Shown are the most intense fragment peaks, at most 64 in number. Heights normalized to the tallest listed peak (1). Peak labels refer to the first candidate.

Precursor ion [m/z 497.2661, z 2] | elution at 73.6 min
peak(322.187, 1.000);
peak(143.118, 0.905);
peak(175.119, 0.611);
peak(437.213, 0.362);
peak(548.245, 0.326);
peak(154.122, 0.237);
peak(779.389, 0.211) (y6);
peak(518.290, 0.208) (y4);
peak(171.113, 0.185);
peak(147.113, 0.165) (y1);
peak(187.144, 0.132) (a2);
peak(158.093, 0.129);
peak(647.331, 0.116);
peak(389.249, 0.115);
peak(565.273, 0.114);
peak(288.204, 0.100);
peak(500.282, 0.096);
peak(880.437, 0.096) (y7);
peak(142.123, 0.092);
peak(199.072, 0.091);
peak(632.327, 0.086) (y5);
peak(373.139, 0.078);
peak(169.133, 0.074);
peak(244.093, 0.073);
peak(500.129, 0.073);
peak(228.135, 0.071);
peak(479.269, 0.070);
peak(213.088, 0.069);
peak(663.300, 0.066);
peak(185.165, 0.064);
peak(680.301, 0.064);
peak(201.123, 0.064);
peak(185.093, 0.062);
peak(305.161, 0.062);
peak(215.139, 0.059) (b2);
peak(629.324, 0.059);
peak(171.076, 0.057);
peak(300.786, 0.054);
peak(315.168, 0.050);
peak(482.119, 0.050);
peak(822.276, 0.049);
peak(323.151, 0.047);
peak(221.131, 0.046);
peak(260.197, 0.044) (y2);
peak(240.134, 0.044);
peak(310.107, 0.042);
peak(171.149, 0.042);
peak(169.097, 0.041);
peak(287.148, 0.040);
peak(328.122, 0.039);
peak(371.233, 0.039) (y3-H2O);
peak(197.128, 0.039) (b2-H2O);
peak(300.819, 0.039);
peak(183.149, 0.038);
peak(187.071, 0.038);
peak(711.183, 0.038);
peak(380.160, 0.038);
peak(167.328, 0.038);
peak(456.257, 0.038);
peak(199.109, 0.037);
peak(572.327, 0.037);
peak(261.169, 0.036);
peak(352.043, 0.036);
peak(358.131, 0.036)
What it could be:
1. LTFNEEIK (probable)
Modifications: none
Elemental formula: C45H72N10O15
Theoretical neutral mass: 992.5179 Da
Precursor error: -0.2 ppm
Backbone bonds with an ion: 6 of 7
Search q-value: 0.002
Order taken from the database: none

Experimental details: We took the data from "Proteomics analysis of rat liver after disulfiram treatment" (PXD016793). Taxonomy: Rattus norvegicus. The sample: strain: Sprague-Dawley; material: liver; treatment: none (standard diet alone); dose: 0 mg/kg body weight; medium: standard diet; time: 12 weeks. The protein sample was treated with trypsin for digestion. Run on Q Exactive, fragmented with HCD.